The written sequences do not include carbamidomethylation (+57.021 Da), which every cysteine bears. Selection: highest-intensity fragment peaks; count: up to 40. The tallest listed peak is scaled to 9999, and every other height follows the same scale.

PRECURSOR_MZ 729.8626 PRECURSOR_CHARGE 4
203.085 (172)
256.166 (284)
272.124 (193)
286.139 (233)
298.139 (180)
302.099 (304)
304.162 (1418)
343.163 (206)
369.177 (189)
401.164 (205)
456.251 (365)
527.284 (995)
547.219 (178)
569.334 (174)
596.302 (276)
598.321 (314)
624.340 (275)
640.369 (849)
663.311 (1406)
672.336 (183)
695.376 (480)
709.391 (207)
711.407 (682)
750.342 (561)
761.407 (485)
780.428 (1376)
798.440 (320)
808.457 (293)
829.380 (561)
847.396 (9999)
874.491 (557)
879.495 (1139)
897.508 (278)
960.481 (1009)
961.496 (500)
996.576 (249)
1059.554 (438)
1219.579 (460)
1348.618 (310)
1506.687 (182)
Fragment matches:
y2+ +ER: 304.16
y5+ +PFD: 663.31
y6+ +S: 750.34
y7+ +P: 847.40
y8+ +I: 960.48
y9+ +V: 1059.55
y10+ +C: 1219.58
y11+ +E: 1348.62
y13+ +SA: 1506.69
b3+ +LAA: 256.17
b5+ +AE: 456.25
b6+ +A: 527.28
b7+ +L: 640.37
b8+ +A: 711.41
b9+ +S: 798.44
b10+ +V: 897.51
b11+ +V: 996.58
y7-H2O+: 829.38
b9-H2O+: 780.43
b10-H2O+: 879.50
internal-AAE: 272.12
internal-VAD: 286.14
internal-ADD: 302.10
internal-AAAE: 343.16
Possible identities:
  LAAAEALASVVADDLSAECVIPSPFDER - almost certain
Mods: only the fixed ones
Formula: C126H202N32O45S
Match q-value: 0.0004
Taxon: Streptomyces rimosus
Stretches of unproven order: L1-A3, A4-E5, A12-L15, S16-A17, P24-D26, E27-R28

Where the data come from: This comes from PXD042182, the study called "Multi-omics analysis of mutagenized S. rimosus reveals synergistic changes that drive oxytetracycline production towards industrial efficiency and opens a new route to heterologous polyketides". The specimen is from Streptomyces rimosus subsp. rimosus. The sample: material: cells. Proteins were proteolysed with trypsin. MS used: Q Exactive HF. Charge deconvolution was applied to those fragments whose charge was readable.